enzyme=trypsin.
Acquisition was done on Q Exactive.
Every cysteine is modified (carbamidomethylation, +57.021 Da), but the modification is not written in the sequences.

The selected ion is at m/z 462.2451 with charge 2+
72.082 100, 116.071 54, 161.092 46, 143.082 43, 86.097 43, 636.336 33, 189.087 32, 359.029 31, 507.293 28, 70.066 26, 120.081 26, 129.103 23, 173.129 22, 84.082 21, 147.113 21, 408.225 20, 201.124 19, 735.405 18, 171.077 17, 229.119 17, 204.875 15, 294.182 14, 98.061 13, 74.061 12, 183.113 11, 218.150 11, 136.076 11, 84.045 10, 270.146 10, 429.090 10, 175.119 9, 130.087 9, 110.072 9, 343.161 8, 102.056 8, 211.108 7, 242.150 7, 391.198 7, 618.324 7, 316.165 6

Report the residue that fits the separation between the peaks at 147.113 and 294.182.
The step is 147.069; phenylalanine (F) has residue mass 147.068 and matches it.

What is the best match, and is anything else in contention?
STVEVNFK
Match probability: 0.99

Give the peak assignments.
| m/z | ion |
|---|---|
| 72.082 | imm V |
| 74.061 | imm T |
| 84.045 | imm E-H2O |
| 84.082 | imm K-NH3 |
| 102.056 | imm E |
| 120.081 | imm F |
| 129.103 | y1-H2O |
| 130.087 | y1-NH3 |
| 147.113 | y1 |
| 161.092 | a2 |
| 171.077 | b2-H2O |
| 173.129 | internal TV-CO |
| 183.113 | internal TV-H2O |
| 189.087 | b2 |
| 201.124 | internal TV |
| 211.108 | internal VE-H2O |
| 229.119 | internal VE |
| 270.146 | b3-H2O |
| 294.182 | y2 |
| 343.161 | internal EVN |
| 391.198 | y3-NH3 |
| 408.225 | y3 |
| 507.293 | y4 |
| 618.324 | y5-H2O |
| 636.336 | y5 |
| 735.405 | y6 |

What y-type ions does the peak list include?
y1, y2, y3, y4, y5 and y6.

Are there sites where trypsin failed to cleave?
Missed sites: 0.